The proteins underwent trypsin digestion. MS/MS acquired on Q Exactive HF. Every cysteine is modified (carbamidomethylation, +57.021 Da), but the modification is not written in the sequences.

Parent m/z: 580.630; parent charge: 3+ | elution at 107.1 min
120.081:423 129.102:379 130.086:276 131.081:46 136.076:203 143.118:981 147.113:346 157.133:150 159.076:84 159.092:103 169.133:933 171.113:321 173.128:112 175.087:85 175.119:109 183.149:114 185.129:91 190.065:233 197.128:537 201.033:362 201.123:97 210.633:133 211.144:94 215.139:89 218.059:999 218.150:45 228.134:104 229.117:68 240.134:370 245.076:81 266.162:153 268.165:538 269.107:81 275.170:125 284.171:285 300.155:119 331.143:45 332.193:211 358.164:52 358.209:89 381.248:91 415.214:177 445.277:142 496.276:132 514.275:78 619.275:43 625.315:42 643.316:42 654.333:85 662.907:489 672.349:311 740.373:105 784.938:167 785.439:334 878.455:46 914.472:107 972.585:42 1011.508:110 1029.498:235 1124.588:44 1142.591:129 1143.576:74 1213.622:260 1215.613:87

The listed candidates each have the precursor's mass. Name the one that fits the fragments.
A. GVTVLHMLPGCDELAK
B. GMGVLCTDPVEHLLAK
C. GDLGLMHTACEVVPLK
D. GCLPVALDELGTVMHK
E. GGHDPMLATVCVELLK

GCLPVALDELGTVMHK, listed as D.

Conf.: 99%
Peaks accounted for:
m/z 129.102: y1-H2O+
m/z 130.086: y1-NH3+
m/z 147.113: y1+
m/z 190.065: a2+
m/z 218.059: b2+
m/z 266.162: y2-H2O+
m/z 268.165: internal PVA
m/z 284.171: y2+
m/z 300.155: internal ALD
m/z 331.143: b3+
m/z 381.248: internal LPVA
m/z 415.214: y3+
m/z 496.276: internal PVALD
m/z 514.275: y4+
m/z 625.315: internal PVALDE
m/z 654.333: y6-H2O+
m/z 672.349: y6+
m/z 785.439: y7+
m/z 914.472: y8+
m/z 1029.498: y9+
m/z 1124.588: y10-H2O+
m/z 1142.591: y10+
m/z 1213.622: y11+